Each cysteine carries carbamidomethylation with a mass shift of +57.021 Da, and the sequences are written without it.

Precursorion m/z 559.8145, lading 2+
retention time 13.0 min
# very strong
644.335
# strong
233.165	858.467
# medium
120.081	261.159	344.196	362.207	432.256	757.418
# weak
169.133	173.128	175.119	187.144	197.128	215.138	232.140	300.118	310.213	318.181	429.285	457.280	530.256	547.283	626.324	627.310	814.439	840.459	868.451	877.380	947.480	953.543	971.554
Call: FLTLPDSLGR - 99%
Mods: none
Formula: C51H83N13O15
Theoretical neutral mass: 1117.6132 Da
Share of listed intensity explained: 94%
Bond coverage: 8 of 9
Measured neutral mass: 1117.614 Da
Order not fixed by the main ion series: S7-L8
Ions assigned: 120.081 = Imm-F, 175.119 = y1, 187.144 = int(LT-CO), 197.128 = int(LT-H2O), 215.138 = int(LT), 232.140 = y2, 233.165 = a2, 261.159 = b2, 300.118 = int(PDS), 344.196 = b3-H2O, 362.207 = b3, 432.256 = y4, 457.280 = b4-H2O, 530.256 = y5-NH3, 547.283 = y5, 626.324 = y6-H2O, 627.310 = y6-NH3, 644.335 = y6, 757.418 = y7, 840.459 = y8-H2O, 858.467 = y8, 953.543 = y9-H2O, 971.554 = y9

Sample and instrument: Cleavage enzyme: trypsin. Run on Orbitrap Fusion Lumos.